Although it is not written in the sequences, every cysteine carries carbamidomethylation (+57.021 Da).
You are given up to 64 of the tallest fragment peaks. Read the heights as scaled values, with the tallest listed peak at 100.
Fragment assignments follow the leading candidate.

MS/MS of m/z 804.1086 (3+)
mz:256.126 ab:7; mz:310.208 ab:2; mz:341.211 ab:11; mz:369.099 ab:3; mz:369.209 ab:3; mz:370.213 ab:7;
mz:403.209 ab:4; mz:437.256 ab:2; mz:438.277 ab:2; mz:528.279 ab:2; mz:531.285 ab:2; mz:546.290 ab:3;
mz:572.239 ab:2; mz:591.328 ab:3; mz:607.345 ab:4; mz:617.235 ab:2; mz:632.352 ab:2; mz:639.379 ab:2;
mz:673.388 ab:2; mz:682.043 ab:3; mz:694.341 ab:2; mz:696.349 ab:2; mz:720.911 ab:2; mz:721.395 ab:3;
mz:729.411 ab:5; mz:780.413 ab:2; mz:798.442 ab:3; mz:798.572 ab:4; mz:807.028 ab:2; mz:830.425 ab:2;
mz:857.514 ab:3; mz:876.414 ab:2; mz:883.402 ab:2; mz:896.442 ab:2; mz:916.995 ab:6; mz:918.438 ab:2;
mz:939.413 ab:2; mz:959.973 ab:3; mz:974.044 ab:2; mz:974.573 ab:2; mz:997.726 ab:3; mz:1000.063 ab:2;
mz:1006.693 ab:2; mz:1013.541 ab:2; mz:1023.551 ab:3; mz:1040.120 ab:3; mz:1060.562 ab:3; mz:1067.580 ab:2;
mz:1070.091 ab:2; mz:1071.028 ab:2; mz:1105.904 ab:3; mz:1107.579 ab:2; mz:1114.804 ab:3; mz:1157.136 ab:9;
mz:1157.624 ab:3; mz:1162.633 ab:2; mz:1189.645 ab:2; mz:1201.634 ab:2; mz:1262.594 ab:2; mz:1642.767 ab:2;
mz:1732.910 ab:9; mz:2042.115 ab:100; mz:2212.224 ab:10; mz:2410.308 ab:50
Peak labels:
403.209 y3 +PMR
632.352 y5 +TK
729.411 y6 +P
857.514 y7 +K
720.911 y12 2+
1732.910 y14 +YE
2042.115 y17 +PIV
2212.224 y19 +GI
1157.136 y20 2+ +T
256.126 b3 +PTG
369.209 b4 +I
798.442 precursor-NH3 3+
2410.308 precursor
Best candidate: PTGIPIVYELDQNLKPTKPMR
Posterior probability: 99%
PTMs: none; Chemical formula: C109H180N28O31S; Theoretical neutral mass: 2409.3090 Da; Error: -2.1 ppm; Intensity explained: 60%; Source protein: Phosphoglycerate mutase 2 (Pgam2, O70250); Position in protein: 211-231; Taxon: Mus musculus; Precursor neutral mass: 2409.304 Da; Specificity: one end was not made by the enzyme; Order taken from the database: P5-V7, Y8-E9, L10-L14, T17-K18, P19-R21

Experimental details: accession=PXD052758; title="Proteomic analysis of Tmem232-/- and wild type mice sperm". Sampled organism(s): Mus musculus. Conditions of this sample: material: sperm from caudal epididymis; time: 8 weeks old; multiplexed genotypes: Tmem232 knockout and wild type. The digest was prepared with trypsin. Data were collected on timsTOF Pro. Where isotope peaks gave a fragment's charge, it was converted to its singly charged m/z.